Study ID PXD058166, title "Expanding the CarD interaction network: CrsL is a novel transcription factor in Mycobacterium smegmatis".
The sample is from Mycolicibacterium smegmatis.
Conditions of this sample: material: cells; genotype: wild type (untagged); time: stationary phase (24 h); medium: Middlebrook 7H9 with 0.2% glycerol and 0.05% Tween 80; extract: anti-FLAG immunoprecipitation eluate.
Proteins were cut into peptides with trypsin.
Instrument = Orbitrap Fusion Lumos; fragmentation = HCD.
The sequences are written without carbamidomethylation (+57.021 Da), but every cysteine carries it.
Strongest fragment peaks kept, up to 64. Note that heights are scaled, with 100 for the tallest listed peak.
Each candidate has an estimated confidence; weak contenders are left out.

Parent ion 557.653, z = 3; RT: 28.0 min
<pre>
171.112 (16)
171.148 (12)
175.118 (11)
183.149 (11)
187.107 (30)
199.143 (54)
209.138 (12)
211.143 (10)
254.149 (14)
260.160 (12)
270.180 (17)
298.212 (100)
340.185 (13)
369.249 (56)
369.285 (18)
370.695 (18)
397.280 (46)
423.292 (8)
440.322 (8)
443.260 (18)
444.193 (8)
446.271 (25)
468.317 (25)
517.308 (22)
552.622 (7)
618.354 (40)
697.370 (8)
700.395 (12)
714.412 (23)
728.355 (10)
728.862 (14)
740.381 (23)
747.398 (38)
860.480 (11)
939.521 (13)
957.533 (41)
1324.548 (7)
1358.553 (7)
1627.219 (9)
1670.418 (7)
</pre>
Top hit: GTLSQKVPLETAATVR (0.99)
Modified residues: none
Theoretical neutral mass: 1669.9363 Da
Bond coverage: 8 of 15
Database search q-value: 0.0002
From protein: ATPases involved in chromosome partitioning (MSMEI_0949, I7G4I1)
Protein positions: 218-233
Precursor neutral mass: 1669.937 Da
Assignments: 175.118: y1, 254.149: b3-H2O, 340.185: internal-PLE, 443.260: internal-SQKV, 446.271: y4, 517.308: y5, 618.354: y6, 700.395: y13++, 714.412: b7, 747.398: y7, 860.480: y8, 939.521: y9-H2O, 957.533: y9